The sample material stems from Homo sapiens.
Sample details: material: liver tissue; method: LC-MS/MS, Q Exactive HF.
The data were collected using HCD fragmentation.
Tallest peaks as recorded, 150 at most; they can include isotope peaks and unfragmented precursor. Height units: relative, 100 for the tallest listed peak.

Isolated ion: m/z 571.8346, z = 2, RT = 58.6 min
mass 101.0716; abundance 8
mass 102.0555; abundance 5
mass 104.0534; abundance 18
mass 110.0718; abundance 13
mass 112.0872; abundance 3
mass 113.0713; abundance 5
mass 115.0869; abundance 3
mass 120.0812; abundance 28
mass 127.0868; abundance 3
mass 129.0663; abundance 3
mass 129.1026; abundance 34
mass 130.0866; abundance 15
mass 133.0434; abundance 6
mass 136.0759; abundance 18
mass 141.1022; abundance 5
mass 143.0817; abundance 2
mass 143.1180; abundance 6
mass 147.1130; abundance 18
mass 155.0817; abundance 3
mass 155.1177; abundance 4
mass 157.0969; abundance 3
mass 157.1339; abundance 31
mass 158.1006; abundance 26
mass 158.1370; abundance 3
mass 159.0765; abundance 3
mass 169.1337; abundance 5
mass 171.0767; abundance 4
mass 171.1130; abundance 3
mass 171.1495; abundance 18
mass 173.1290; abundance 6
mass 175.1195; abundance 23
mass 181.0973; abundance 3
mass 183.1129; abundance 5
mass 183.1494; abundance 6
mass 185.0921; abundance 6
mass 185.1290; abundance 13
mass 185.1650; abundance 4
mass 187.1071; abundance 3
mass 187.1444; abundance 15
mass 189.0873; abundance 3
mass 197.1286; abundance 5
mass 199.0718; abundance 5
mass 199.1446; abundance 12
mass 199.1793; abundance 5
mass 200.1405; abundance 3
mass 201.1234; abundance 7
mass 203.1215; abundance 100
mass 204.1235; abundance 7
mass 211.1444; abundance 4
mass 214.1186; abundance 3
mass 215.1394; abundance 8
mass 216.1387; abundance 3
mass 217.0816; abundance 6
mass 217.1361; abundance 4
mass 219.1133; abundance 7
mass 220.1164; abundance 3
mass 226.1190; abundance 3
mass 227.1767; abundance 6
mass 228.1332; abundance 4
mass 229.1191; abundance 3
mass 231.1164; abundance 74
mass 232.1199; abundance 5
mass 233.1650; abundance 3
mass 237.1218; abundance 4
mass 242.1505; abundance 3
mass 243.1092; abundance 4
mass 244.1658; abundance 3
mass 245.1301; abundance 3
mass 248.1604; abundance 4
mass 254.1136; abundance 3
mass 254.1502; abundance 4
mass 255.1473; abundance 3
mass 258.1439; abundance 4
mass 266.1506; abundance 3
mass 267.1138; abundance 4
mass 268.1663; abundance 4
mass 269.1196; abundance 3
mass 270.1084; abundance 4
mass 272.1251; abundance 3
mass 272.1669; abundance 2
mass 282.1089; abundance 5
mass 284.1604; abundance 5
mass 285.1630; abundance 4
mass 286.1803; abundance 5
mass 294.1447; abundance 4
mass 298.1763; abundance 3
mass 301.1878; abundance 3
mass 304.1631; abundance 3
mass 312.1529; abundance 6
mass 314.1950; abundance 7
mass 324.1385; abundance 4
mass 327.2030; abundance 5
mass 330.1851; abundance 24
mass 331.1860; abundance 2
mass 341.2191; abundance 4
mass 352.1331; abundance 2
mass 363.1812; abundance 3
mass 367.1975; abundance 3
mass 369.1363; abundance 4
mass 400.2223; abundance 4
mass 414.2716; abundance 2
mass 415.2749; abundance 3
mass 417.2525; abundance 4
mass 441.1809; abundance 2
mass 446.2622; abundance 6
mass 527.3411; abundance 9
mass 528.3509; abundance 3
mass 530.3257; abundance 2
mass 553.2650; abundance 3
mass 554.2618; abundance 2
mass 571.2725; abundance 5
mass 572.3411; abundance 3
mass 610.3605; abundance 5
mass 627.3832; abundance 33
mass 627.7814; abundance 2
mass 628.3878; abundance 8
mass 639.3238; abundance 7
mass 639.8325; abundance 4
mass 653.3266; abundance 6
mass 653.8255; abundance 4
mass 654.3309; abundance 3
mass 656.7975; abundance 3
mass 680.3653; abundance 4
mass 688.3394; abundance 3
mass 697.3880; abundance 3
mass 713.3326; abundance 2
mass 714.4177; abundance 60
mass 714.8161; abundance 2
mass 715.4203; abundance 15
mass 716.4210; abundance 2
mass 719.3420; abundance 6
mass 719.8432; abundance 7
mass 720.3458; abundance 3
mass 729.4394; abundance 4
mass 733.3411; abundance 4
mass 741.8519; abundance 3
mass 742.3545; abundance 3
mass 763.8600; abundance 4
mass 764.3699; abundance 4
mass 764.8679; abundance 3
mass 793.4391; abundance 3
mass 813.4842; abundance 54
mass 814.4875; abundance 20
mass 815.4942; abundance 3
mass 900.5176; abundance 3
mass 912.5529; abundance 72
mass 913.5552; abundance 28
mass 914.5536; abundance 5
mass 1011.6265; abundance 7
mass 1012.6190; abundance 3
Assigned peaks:
a2 203.1215
b2 231.1164
y8 912.5529
y6 714.4177
y7 813.4842
y5 627.3832
y8 iso1 913.5552
b3 330.1851
y1 175.1195
y7 iso1 814.4875
internal VV-CO 171.1495
immonium M 104.0534
y6 iso1 715.4203
internal VV 199.1446
y5 iso1 628.3878
a2 iso1 204.1235
y5 2+ 314.1950
y9 1011.6265
internal SP 185.0921
internal PI-CO 183.1494
internal IL 227.1767
immonium E 102.0555
internal IL-CO 199.1793
b2 iso1 232.1199
internal VSP 284.1604
y8 iso2 914.5536
y5-NH3 610.3605
internal PI 211.1444
y3-NH3 400.2223
internal SP-CO 157.0969
internal VS 187.1071
internal SPI 298.1763
y7 iso2 815.4942
internal VSP-H2O 266.1506
y2 304.1631
y6-NH3 697.3880
immonium R-NH3 112.0872
y6 iso2 716.4210
y4 530.3257
b3 iso1 331.1860
Call: MVVVSPILER, confident, 99%
Mods: none | Theoretical neutral mass: 1141.6529 Da | Precursor error: +1.5 ppm | Species: Homo sapiens | Observed mass: 1141.655 Da | Stretches of unproven order: none